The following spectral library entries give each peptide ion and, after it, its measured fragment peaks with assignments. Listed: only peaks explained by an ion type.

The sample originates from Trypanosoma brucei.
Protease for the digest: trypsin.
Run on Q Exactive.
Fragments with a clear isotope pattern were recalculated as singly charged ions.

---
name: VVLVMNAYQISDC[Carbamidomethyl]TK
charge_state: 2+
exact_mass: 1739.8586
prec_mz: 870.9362
m_z: [101.07, 104.05, 129.10, 130.09, 136.08, 147.11, 171.15, 185.17, 199.14, 201.12, 213.16, 246.09, 248.16, 312.23, 317.13, 344.20, 383.30, 408.19, 411.30, 426.20, 443.27, 523.22, 610.25, 723.33, 834.37, 851.39, 1014.46, 1085.50, 1199.54, 1313.55, 1330.58, 1429.65]
i: [6, 7, 29, 17, 28, 21, 47, 19, 95, 5, 18, 6, 4, 100, 8, 3, 6, 16, 16, 6, 5, 16, 51, 33, 17, 22, 44, 30, 44, 4, 56, 11]
ion: ["Q immonium", "M immonium", "y1-H2O", "y1-NH3", "Y immonium", "y1", "a2", "VL-CO internal", "b2", "IS internal", "VL internal", "MN internal", "y2", "b3", "MNA internal", "LVM internal", "a4", "y3", "b4", "y7²⁺", "VLVM internal", "y4", "y5", "y6", "y7-NH3", "y7", "y8", "y9", "y10", "y11-NH3", "y11", "y12"]
Assignment confidence: 99%

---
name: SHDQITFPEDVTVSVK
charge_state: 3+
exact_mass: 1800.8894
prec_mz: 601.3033
m_z: [110.07, 120.08, 129.10, 130.09, 147.11, 225.10, 246.18, 333.21, 340.13, 342.13, 432.28, 468.19, 533.33, 553.27, 581.27, 632.40, 641.32, 664.30, 682.32, 747.43, 811.37, 829.39, 858.47, 876.47, 973.52]
i: [6, 97, 16, 13, 28, 19, 11, 18, 14, 23, 8, 43, 22, 10, 23, 13, 8, 66, 38, 46, 19, 16, 21, 39, 100]
ion: ["H immonium", "F immonium", "y1-H2O", "y1-NH3", "y1", "b2", "y2", "y3", "b3", "PED internal", "y4", "b4", "y5", "a5", "b5", "y6", "PEDVTV internal", "b6-H2O", "b6", "y7", "b7-H2O", "b7", "y8-H2O", "y8", "y9"]
Assignment confidence: 99%

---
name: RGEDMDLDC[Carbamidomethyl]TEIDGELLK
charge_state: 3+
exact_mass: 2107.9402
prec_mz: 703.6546
m_z: [102.06, 104.05, 129.10, 130.09, 133.04, 147.11, 201.12, 215.14, 229.12, 231.10, 243.13, 260.20, 302.10, 373.28, 415.19, 458.20, 500.27, 559.35, 589.24, 674.37, 787.46, 817.35, 916.50, 932.38, 1017.55, 1092.40, 1177.59, 1405.70]
i: [16, 9, 24, 16, 25, 28, 22, 12, 21, 7, 8, 21, 14, 13, 16, 36, 7, 45, 27, 68, 74, 48, 41, 100, 35, 12, 8, 8]
ion: ["E immonium", "M immonium", "y1-H2O", "y1-NH3", "C(cam) immonium", "y1", "DL-CO internal", "EI-CO internal", "DL internal", "TE internal", "EI internal", "y2", "GED internal", "y3", "EIDG internal", "b4", "y9-H2O²⁺", "y5", "b5", "y6", "y7", "b7", "y8", "b8", "y9", "b9", "y10", "y12"]
Assignment confidence: 99%

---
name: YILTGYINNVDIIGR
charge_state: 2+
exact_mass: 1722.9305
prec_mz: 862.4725
m_z: [136.08, 175.12, 197.13, 199.18, 201.12, 215.14, 227.17, 229.12, 232.14, 249.16, 277.15, 345.22, 458.31, 900.49, 1013.57, 1233.65, 1334.69]
i: [100, 34, 9, 22, 11, 7, 5, 6, 13, 79, 59, 10, 7, 57, 8, 51, 41]
ion: ["Y immonium", "y1", "LT-H2O internal", "IL-CO internal", "DI-CO internal", "LT internal", "IL internal", "DI internal", "y2", "a2", "b2", "y3", "y4", "y8", "y9", "y11", "y12"]
Assignment confidence: 99%

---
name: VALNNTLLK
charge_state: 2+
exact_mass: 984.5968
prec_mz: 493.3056
m_z: [129.10, 130.09, 143.12, 147.11, 171.11, 260.20, 373.28, 443.22, 588.37, 685.38, 702.42, 815.50, 886.54]
i: [76, 45, 90, 52, 71, 13, 11, 15, 22, 12, 83, 100, 67]
ion: ["y1-H2O", "y1-NH3", "a2", "y1", "b2", "y2", "y3", "LNNT internal", "y5", "y6-NH3", "y6", "y7", "y8"]
Assignment confidence: 99%